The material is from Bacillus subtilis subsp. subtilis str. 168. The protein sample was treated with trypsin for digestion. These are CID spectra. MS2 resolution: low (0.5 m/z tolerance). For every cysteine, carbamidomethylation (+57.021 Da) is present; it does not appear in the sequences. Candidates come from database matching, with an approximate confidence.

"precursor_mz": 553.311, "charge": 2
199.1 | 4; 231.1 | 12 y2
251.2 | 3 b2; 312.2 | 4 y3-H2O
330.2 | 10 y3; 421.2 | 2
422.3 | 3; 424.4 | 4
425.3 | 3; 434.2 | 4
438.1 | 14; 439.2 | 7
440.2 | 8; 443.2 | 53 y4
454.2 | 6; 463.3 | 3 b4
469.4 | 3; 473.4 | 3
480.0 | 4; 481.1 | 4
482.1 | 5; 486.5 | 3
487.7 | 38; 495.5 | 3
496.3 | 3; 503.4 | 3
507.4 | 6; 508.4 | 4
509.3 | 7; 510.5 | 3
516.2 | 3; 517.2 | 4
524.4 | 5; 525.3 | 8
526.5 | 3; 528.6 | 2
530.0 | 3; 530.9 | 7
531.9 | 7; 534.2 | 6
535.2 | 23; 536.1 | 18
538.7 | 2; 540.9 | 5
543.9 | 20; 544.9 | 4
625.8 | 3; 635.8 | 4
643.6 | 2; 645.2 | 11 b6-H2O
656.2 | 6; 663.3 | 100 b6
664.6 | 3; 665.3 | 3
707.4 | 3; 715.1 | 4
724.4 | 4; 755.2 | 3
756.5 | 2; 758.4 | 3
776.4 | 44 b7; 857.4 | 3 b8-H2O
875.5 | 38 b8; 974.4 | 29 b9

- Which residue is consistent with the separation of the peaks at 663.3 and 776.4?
  Subtraction gives 113.1, which matches the residue mass of leucine or isoleucine (L/I) (113.1).

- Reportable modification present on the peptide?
  No, nothing to report.

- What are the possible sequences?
  1. YSPDSIIVVL: very strong

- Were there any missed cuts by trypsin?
  There are none.

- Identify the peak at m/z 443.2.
  Assignment for m/z 443.2: y4, i.e. the last 4 residues (IVVL), charge 1+.

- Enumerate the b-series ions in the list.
  b2, b4, b6, b7, b8 and b9.

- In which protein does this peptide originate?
  Malate dehydrogenase (mdh, P49814), residues 114 to 123.